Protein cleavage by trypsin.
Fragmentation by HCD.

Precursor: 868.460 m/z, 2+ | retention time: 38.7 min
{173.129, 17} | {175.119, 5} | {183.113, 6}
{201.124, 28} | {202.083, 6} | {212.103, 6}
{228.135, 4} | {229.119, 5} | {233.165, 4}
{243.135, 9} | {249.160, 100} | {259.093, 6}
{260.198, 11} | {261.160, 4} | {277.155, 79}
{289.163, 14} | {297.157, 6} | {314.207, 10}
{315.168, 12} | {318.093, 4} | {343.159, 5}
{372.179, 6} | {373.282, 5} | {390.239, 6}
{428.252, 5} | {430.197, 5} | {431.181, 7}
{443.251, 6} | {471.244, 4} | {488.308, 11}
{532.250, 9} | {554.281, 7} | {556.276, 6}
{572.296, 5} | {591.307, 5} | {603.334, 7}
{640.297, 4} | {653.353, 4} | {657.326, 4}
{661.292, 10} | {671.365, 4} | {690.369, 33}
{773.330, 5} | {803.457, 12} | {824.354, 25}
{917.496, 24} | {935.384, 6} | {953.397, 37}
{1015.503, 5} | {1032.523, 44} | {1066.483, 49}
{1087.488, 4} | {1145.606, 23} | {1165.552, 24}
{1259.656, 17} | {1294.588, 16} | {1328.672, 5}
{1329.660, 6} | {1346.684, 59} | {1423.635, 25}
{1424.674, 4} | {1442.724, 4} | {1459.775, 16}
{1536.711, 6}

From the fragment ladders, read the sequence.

With a charge of 2+, the precursor at m/z 868.460 amounts to 1734.905 Da as a neutral molecule.

y ladder from the C-terminus, baseline water + proton = 19.018:
y2 260.198: +241.180 = a gap that fits K + L/I (order open)
y3 373.282: +113.084 = L/I
y4 488.308: +115.026 = D
y5 603.334: +115.026 = D
y6 690.369: +87.035 = S
y7 803.457: +113.088 = L/I
y8 917.496: +114.039 = N
y9 1032.523: +115.027 = D
y10 1145.606: +113.083 = L/I
y11 1259.656: +114.050 = N
y12 1346.684: +87.028 = S
y13 1459.775: +113.091 = L/I
Mass difference, last y ion to MH+: 276.14 = a gap that fits L/I + Y (order open)

The b ions, taken from the N-terminus, build up from a proton (1.007):
b2 277.155: +276.148 = a gap that fits L/I + Y (order open)
b3 390.239: +113.084 = L/I
b5 591.307: +201.068 = a gap that fits N + S (order open)

What the steps support is {276.148}LSNLDNLSDDL{241.180}; they leave the rest open. Mass does not tell L from I, so L stands for either.

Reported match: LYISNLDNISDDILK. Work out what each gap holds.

- LY: calculated 276.147, observed 276.148
- LK: calculated 241.179, observed 241.180
Whole peptide: calculated 1734.904 Da, measured 1734.905.

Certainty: confident
Interpreted peaks:
202.083  SN internal
228.135  NL internal
229.119  LD internal
249.160  a2
260.198  y2
277.155  b2
297.157  ISN-H2O internal
315.168  ISN internal
318.093  SDD internal
343.159  NLD internal
373.282  y3
390.239  b3
428.252  ISNL internal
430.197  SNLD internal
431.181  ISDD internal
488.308  y4
591.307  b5
603.334  y5
690.369  y6
803.457  y7
917.496  y8
1015.503  y9-NH3
1032.523  y9
1145.606  y10
1259.656  y11
1328.672  y12-H2O
1329.660  y12-NH3
1346.684  y12
1442.724  y13-NH3
1459.775  y13
Probable second peptide in the scan: SLIEEVLEYEQDNR [z=2] - y1 175.119, b2 201.124, y2 289.163, b3 314.207, b4 443.251, y4 532.250, b5 572.296, y5 661.292, b6 671.365, y6 824.354, y7 953.397, y8 1066.483, y9 1165.552, y10 1294.588, y11 1423.635